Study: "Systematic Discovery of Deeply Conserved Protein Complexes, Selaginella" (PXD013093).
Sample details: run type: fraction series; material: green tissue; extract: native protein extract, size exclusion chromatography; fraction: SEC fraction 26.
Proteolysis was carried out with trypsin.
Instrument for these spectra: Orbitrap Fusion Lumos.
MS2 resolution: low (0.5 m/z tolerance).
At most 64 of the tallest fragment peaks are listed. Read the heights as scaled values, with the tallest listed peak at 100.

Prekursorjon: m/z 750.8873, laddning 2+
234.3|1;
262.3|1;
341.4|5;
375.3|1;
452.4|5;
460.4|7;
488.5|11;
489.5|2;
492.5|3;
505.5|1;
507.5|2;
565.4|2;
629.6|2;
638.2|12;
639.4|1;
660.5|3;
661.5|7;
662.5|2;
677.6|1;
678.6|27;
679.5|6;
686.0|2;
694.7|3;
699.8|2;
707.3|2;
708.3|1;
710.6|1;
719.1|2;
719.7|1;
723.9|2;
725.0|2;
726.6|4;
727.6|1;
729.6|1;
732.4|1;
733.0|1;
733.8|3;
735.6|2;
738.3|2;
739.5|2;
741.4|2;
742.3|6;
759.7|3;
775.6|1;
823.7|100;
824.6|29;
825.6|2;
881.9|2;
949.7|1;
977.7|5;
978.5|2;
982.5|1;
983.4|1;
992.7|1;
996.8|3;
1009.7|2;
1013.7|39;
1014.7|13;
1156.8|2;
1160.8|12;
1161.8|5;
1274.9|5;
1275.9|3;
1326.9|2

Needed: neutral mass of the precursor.
1499.760 Da, from (m/z − 1.00728) × 2.

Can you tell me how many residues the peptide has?
A total of 12 residues.

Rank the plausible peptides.
LLNFW(+3.99)PSM(+15.99)FGLR, very likely, 90%

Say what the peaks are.
341.4 → b3
460.4 → a4
488.5 → b4
489.5 → b4 13C
492.5 → y4
507.5 → y8++
638.2 → y10++
660.5 → b5-H2O
661.5 → b5-NH3
662.5 → b5-NH3 13C
678.6 → b5
679.5 → b5 13C
694.7 → y11++
726.6 → y6
727.6 → y6 13C
742.3 → prec-H2O++
775.6 → b6
823.7 → y7
824.6 → y7 13C
996.8 → y8-NH3
1009.7 → b8
1013.7 → y8
1014.7 → y8 13C
1160.8 → y9
1161.8 → y9 13C
1274.9 → y10
1275.9 → y10 13C

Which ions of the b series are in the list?
b3, b4, b5, b6 and b8.

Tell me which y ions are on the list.
y4, y6, y7, y8, y9, y10 and y11.